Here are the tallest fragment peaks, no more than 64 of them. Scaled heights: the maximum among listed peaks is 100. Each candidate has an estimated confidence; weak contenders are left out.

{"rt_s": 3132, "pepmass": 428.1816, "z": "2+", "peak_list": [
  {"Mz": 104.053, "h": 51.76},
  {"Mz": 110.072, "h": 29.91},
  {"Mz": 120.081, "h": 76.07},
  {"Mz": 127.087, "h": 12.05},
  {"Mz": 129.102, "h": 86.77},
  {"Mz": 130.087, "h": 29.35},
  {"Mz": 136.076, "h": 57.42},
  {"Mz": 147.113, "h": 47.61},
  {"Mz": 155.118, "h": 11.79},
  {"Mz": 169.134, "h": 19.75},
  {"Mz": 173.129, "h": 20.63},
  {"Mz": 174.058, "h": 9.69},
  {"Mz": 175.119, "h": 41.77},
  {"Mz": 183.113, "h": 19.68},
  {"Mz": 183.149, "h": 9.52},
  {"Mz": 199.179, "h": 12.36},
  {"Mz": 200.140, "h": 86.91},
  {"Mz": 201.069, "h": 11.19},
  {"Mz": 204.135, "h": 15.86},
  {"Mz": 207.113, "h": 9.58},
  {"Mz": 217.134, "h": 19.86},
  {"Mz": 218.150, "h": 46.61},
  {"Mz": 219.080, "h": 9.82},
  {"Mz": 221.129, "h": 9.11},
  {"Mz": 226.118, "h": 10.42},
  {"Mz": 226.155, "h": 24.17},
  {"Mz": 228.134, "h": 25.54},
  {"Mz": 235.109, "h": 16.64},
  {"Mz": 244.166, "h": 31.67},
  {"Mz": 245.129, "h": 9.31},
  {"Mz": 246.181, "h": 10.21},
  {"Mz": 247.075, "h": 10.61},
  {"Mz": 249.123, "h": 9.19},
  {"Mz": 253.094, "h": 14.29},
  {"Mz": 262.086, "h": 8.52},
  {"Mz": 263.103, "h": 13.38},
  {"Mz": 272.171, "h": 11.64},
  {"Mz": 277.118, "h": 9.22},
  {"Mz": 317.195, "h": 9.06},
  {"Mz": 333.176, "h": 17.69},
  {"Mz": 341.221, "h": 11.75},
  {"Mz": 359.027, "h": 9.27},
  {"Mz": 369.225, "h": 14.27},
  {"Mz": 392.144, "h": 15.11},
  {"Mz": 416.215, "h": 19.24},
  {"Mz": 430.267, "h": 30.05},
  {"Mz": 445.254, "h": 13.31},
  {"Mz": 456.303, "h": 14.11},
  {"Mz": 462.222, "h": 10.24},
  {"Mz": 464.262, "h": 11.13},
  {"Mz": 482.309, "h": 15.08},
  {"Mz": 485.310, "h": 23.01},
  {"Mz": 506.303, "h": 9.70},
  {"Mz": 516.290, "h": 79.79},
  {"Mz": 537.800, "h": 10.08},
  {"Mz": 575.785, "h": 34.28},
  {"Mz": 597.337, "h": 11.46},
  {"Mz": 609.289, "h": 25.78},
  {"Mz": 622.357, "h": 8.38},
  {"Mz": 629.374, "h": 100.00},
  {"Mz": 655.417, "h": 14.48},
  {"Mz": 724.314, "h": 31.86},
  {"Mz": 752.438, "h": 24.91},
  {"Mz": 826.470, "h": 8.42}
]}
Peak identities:
y1 +K	147.113
y2 +A	218.150
y3 +D	333.176
y4 +E	462.222
y5 +F	609.289
y6 +D	724.314
b2 +MD	247.075
y1-H2O	129.102
y1-NH3	130.087
y2-H2O	200.140
a2	219.080
int(DFE)	392.144
imm M	104.053
imm F	120.081
Match: MDFEDAK (confidence 0.99)
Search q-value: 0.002
Precursor neutral mass: 854.349 Da
Order not fixed by the main ion series: none

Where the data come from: This sample is of Dreissena rostriformis bugensis origin. Sample details: material: digestive gland. Enzyme: trypsin. Measured on Q Exactive HF-X.